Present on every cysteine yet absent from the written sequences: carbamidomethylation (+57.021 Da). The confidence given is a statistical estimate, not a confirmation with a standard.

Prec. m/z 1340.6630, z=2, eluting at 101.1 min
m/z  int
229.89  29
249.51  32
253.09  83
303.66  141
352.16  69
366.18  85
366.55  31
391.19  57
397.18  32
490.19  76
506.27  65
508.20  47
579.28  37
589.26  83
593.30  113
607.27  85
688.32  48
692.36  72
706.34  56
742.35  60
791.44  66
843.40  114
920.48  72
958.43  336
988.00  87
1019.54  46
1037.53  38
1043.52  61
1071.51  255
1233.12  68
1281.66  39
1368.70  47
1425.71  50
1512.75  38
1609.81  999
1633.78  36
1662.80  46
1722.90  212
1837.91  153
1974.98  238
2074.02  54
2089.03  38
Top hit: TDGSFVVHDIPSGSYVVEVVSPAYR
Match probability: 0.99
PTMs: none
Chemical formula: C121H182N30O39
Monoisotopic mass: 2679.3180 Da
Intensity explained: 87%
Bond coverage: 15 of 24
Protein: Endoplasmic reticulum membrane protein complex subunit 7 (EMC7, Q9NPA0)
Location: 80-104
Taxon: Homo sapiens
Matched peaks:
* 253.09 = internal HD
* 352.16 = internal VHD
* 366.18 = internal HDI
* 391.19 = internal GSFV
* 490.19 = b5-H2O
* 506.27 = y4
* 508.20 = b5
* 579.28 = a6
* 589.26 = b6-H2O
* 593.30 = y5
* 607.27 = b6
* 688.32 = b7-H2O
* 692.36 = y6
* 706.34 = b7
* 791.44 = y7
* 843.40 = b8
* 920.48 = y8
* 958.43 = b9
* 988.00 = y18^2
* 1019.54 = y9
* 1037.53 = y19^2
* 1043.52 = a10
* 1071.51 = b10
* 1281.66 = y11
* 1368.70 = y12
* 1512.75 = y14
* 1609.81 = y15
* 1722.90 = y16
* 1837.91 = y17
* 1974.98 = y18
* 2074.02 = y19

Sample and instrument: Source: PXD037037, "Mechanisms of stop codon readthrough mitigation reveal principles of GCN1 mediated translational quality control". The study's record names Caenorhabditis elegans and Homo sapiens. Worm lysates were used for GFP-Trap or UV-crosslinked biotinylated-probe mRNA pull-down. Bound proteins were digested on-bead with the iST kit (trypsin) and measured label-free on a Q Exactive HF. Enzymatic digestion was performed using trypsin. Instrument: Q Exactive HF, HCD.